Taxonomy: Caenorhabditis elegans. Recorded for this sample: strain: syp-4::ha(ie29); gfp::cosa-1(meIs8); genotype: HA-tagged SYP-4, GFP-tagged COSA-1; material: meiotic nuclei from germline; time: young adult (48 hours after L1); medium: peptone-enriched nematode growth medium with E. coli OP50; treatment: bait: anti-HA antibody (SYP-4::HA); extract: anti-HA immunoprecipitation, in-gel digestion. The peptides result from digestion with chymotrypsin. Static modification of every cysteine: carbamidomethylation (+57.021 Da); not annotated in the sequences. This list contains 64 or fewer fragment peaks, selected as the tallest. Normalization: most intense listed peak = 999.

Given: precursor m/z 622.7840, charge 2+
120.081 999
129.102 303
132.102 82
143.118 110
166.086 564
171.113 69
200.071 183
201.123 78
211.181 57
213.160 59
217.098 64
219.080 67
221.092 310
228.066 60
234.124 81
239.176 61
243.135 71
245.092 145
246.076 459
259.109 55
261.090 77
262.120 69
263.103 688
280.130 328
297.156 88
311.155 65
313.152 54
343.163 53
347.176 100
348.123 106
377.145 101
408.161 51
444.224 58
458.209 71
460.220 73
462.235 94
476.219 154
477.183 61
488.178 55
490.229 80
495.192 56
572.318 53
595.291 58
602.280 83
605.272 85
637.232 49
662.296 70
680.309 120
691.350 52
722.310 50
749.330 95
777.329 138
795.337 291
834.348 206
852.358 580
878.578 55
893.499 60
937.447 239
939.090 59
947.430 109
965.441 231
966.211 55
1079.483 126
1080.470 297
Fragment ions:
120.081 → F immonium
143.118 → GI-CO internal
166.086 → y(1)
171.113 → GI internal
219.080 → SM internal
261.090 → ME internal
262.120 → y(2)-H2O
263.103 → y(2)-NH3
280.130 → y(2)
343.163 → GDGI internal
347.176 → b(3)
348.123 → SME internal
377.145 → FGDG internal
408.161 → MEF internal
458.209 → b(4)-H2O
476.219 → b(4)
495.192 → SMEF internal
605.272 → b(5)-H2O
662.296 → b(6)-H2O
680.309 → b(6)
777.329 → b(7)-H2O
795.337 → b(7)
834.348 → b(8)-H2O
852.358 → b(8)
937.447 → a(9)
947.430 → b(9)-H2O
965.441 → b(9)
1079.483 → b(10)
Possible identities:
1. KSMEFGDGINF, 99%
Mods: none
Elemental formula: C55H81N13O18S
Calculated mass: 1243.5543 Da
Precursor mass error: -0.7 ppm
Bond coverage: 7 of 10
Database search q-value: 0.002
Species: Caenorhabditis elegans
Measured neutral mass: 1243.553 Da
Residues the ladder does not order: K1-M3, F5-G6